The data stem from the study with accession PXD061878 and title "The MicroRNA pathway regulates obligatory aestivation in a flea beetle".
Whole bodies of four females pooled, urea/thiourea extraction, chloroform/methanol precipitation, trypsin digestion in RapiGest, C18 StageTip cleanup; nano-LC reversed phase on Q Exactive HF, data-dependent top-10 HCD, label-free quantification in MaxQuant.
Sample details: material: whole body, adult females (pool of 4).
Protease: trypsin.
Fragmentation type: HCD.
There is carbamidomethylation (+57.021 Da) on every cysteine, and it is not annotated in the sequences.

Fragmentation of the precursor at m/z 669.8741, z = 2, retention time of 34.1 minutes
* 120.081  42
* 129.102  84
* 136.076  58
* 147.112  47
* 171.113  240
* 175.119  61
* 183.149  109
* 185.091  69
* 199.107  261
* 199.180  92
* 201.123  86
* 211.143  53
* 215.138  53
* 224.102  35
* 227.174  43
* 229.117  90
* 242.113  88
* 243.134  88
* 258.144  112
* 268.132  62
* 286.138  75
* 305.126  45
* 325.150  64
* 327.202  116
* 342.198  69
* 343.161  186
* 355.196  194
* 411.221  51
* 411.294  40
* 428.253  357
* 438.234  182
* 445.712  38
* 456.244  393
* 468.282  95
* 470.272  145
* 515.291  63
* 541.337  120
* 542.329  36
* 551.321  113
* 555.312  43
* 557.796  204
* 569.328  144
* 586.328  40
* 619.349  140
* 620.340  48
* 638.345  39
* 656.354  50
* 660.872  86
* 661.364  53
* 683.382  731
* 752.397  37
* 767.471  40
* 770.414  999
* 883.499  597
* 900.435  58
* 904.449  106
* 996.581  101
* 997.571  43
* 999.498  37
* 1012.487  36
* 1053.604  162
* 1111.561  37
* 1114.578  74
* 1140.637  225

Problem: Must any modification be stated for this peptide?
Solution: No.

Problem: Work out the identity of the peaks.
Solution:
175.119	y_1
515.291	y_5
586.328	y_6
683.382	y_7
342.198	y_7 2+
770.414	y_8
883.499	y_9
996.581	y_10
1053.604	y_11
1140.637	y_12
619.349	y_13 2+
199.107	b_2
286.138	b_3
343.161	b_4
456.244	b_5
569.328	b_6
656.354	b_7
752.397	y_8-H2O
268.132	b_3-H2O
325.150	b_4-H2O
438.234	b_5-H2O
551.321	b_6-H2O
638.345	b_7-H2O
171.113	a_2
258.144	a_3
428.253	a_5
541.337	a_6
660.872	precursor-H2O 2+
661.364	precursor-NH3 2+
185.091	PS internal
199.180	LI-CO internal
201.123	IS internal
224.102	PSG-H2O internal
227.174	LI internal
242.113	PSG internal
355.196	PSGL internal
468.282	PSGLI internal
555.312	PSGLIS internal

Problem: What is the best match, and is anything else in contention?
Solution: TPSGLISPASPVGR
Posterior probability: 0.99